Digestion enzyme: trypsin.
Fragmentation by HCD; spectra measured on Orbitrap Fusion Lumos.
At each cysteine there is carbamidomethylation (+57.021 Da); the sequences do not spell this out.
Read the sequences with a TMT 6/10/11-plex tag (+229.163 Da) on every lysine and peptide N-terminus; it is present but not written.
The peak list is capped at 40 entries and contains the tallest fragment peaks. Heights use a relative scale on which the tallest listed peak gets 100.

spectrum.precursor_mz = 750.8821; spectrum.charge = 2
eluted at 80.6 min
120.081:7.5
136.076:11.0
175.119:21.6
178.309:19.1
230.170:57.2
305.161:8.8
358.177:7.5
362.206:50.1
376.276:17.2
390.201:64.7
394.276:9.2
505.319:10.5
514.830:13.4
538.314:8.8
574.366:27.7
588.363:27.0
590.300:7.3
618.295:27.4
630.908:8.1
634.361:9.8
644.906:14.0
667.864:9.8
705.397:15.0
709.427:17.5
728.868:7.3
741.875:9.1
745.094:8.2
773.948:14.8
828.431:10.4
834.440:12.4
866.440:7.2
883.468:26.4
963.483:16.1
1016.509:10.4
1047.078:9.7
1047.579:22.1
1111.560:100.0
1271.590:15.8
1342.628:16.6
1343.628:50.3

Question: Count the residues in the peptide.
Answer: Number of residues: 10.

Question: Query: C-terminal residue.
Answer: The residue is arginine (R).

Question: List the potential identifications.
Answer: CPMPISTYFR, probability 99%

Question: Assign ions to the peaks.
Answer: F immonium 120.081, Y immonium 136.076, y1+ 175.119, cleaved tag 230.170, y2-NH3+ 305.161, a1+ 362.206, b1+ 390.201, a3+ 590.300, b3+ 618.295, precursor-H2O++ 741.875, b5+ 828.431, y7-NH3+ 866.440, y7+ 883.468, b7+ 1016.509, y9+ 1111.560
Likely also present: SKLPSGFIEEAEEK (3+), giving y1+ 376.276, y2+ 505.319, y3+ 634.361, y4+ 705.397, y5+ 834.440, y6+ 963.483